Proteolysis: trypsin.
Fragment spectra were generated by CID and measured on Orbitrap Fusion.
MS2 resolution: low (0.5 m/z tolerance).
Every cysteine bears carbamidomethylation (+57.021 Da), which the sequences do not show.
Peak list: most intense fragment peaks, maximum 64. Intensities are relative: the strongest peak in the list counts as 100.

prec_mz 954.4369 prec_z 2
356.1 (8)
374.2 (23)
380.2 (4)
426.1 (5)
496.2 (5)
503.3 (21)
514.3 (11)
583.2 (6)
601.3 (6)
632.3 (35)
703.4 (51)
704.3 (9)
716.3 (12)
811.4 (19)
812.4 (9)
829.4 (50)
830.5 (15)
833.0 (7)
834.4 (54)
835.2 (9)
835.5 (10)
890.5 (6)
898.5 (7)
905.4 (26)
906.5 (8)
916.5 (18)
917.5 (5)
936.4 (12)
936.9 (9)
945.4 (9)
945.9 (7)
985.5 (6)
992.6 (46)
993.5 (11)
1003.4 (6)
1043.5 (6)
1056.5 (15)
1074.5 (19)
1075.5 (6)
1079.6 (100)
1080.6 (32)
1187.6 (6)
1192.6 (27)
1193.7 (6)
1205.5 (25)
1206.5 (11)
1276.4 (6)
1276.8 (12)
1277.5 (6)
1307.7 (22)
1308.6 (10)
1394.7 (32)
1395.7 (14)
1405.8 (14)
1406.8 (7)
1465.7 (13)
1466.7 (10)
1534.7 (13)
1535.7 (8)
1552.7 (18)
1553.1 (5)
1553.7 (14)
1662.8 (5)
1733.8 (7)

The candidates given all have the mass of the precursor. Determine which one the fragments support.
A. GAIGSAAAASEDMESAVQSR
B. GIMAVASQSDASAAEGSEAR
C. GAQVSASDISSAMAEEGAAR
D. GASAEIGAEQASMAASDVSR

Choose C, GAQVSASDISSAMAEEGAAR. Matching b and y ions: 2 for A, 3 for B, 28 for C and 4 for D.

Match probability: 99%
Marked peaks: 374.2 y4; 503.3 y5; 632.3 y6; 703.4 y7; 834.4 y8; 905.4 y9; 992.6 y10; 1079.6 y11; 1192.6 y12; 1307.7 y13; 1394.7 y14; 1465.7 y15; 1552.7 y16; 890.5 y18^2+; 514.3 b6; 601.3 b7; 716.3 b8; 829.4 b9; 916.5 b10; 1003.4 b11; 1074.5 b12; 1205.5 b13; 1405.8 b15; 1534.7 b16; 1662.8 b18; 1733.8 b19; 426.1 b5-NH3; 496.2 b6-H2O; 811.4 b9-H2O; 898.5 b10-H2O; 985.5 b11-H2O; 1056.5 b12-H2O; 1187.6 b13-H2O; 945.4 precursor-H2O^2+; 704.3 y7 isotope; 830.5 b9 isotope; 835.2 y8 isotope; 906.5 y9 isotope; 917.5 b10 isotope; 993.5 y10 isotope; 1075.5 b12 isotope; 1080.6 y11 isotope; 1193.7 y12 isotope; 1206.5 b13 isotope; 1308.6 y13 isotope; 1395.7 y14 isotope; 1406.8 b15 isotope; 1466.7 y15 isotope